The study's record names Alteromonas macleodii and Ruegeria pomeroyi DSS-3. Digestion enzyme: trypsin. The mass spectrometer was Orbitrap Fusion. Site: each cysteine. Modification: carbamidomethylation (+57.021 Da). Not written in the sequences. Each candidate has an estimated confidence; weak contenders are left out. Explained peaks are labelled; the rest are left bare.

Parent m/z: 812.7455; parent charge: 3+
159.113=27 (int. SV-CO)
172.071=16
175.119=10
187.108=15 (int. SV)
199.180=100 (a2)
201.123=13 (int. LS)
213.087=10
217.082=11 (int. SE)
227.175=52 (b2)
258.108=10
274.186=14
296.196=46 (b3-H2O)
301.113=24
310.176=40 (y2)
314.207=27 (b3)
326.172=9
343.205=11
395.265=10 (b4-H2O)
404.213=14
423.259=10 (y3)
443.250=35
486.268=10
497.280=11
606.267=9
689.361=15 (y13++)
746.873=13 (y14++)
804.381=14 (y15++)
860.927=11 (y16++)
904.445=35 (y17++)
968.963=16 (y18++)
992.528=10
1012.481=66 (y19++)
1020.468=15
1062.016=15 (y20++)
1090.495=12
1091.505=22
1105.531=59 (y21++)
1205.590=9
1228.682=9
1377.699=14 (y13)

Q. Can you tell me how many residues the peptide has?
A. It contains 23 residues.

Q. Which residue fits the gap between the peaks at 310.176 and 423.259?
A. The interval measures 113.083 and matches leucine or isoleucine (L/I), residue mass 113.084.

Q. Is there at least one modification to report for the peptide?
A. None to report.

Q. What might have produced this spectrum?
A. LLSVSESLDDTGSDRGPVNALYK - high

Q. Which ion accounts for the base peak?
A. That peak, m/z 199.180, is a2: the first 2 residues (LL), charge 1+, minus CO.

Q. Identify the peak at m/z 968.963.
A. The m/z 968.963 peak is y18++, meaning the last 18 residues (ESLDDTGSDRGPVNALYK), charge 2+.